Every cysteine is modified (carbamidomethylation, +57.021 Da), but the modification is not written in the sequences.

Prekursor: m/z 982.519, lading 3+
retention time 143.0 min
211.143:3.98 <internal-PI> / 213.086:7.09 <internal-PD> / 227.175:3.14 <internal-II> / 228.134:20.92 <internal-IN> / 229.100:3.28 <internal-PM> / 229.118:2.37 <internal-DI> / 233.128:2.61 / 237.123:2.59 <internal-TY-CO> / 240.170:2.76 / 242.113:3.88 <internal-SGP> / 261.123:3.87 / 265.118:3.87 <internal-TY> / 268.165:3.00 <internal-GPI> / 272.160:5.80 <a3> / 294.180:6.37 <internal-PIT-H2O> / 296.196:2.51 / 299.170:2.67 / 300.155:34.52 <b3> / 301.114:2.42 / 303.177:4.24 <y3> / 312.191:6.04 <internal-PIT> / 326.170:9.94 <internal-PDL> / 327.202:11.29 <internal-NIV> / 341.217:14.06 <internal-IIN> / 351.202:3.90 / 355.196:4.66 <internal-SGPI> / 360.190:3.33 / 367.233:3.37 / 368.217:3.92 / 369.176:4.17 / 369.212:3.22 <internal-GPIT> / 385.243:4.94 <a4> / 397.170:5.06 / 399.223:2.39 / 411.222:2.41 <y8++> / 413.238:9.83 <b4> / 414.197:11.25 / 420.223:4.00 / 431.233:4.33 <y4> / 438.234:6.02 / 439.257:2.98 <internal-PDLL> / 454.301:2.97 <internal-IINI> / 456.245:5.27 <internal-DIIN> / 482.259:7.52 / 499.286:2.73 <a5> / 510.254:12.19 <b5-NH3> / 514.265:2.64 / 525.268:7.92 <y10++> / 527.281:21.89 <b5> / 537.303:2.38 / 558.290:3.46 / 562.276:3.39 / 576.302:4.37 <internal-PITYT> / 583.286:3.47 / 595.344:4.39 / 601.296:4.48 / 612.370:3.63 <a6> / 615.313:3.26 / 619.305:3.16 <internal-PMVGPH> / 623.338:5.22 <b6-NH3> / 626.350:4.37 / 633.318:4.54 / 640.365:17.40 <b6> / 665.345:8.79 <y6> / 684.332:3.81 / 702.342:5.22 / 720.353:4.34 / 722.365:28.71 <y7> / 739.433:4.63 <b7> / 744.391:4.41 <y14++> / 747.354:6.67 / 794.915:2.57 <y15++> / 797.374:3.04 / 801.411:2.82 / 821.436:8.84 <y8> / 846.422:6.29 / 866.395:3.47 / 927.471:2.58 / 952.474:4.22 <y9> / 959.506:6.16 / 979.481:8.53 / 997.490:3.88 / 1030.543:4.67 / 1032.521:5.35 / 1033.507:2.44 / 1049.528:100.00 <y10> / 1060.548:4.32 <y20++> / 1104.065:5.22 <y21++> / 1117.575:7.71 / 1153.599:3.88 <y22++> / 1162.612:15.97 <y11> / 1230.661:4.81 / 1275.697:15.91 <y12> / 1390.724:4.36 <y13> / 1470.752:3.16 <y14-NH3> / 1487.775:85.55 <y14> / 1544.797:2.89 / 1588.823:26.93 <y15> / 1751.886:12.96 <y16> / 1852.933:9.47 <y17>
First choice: ADIINIVSGPITYTPDLLPMVGPHQGAR (99%)
Matched intensity: 76% | Cleavages seen: 20 of 27 | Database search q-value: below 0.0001 | From protein: Dimethylglycine dehydrogenase, mitochondrial (dmgdh, A0A8C4DC00) | Taxon: Dicentrarchus labrax | Residues whose order the peaks leave open: A1-I3, G9-I11, P23-H24, G26-R28

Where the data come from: Species sampled: Dicentrarchus labrax. Sample details: material: liver; time: 85 days of feeding. Protease for the digest: trypsin. Acquisition instrument: Q Exactive.